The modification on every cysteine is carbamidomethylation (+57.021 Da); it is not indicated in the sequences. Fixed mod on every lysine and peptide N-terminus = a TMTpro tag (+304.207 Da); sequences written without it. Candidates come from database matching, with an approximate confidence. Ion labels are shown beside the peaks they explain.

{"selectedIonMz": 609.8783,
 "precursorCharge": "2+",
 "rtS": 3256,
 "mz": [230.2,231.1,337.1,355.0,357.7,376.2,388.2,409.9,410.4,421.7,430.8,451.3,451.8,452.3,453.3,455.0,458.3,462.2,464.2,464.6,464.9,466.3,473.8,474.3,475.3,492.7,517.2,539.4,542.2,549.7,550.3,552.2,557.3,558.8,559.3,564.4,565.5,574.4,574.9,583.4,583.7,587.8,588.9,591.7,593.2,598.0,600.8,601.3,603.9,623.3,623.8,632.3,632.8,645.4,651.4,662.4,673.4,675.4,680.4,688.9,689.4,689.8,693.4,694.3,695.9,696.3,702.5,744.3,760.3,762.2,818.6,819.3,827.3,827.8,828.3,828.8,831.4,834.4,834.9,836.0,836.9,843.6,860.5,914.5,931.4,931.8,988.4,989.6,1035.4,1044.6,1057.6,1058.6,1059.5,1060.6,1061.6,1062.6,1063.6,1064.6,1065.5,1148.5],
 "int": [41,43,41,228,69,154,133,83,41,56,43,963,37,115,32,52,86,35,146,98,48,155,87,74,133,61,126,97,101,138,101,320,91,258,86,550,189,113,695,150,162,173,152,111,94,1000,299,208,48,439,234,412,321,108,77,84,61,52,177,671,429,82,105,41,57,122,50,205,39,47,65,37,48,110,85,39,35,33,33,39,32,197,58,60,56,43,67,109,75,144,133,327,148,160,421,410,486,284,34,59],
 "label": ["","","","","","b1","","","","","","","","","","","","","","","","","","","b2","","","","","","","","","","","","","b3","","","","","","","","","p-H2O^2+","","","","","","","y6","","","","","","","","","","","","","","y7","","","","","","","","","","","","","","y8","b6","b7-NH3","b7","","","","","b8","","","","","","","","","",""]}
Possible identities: {"AVVGTQALR": "strong"}
PTMs: only the fixed ones | Calculated mass: 1217.7417 Da | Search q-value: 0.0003 | Protein: Putative phospholipase protein (KY5_6044, A0A291QHI4) | Species: Streptomyces formicae

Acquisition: The biological material was derived from Streptomyces formicae. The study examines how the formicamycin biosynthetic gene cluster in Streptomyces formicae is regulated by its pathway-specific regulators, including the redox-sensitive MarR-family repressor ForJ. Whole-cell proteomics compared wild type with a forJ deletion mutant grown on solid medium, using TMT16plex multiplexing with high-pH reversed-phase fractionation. Experimental condition: material: whole-cell biomass; medium: SFM agar; time: 5 days growth. Digestion protease: trypsin. How were the spectra acquired? On Orbitrap Eclipse, using CID. Expect fragment mass errors of up to 0.5 m/z.